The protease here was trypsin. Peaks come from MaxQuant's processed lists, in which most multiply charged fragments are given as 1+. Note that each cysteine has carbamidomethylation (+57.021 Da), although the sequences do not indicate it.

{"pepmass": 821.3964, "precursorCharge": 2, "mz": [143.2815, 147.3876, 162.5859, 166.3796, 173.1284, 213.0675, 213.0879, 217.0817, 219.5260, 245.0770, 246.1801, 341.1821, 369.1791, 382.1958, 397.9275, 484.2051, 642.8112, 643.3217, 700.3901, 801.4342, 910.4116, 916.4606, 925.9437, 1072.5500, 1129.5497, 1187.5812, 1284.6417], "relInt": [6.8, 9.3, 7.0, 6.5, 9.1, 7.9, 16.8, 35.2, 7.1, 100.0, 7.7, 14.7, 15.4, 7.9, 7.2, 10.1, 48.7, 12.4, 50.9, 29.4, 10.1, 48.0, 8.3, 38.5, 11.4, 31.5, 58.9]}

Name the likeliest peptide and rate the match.
DELPDGVDTPEVEVK, high

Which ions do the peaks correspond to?
213.0879: internal PD
217.0817: a_2
245.0770: b_2
246.1801: y_2
369.1791: internal PDGV
484.2051: internal PDGVD
642.8112: y_12++
700.3901: y_6
801.4342: y_7
916.4606: y_8
1072.5500: y_10
1187.5812: y_11
1284.6417: y_12

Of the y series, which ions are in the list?
y2, y6, y7, y8, y10, y11 and y12.

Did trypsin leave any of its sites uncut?
Zero.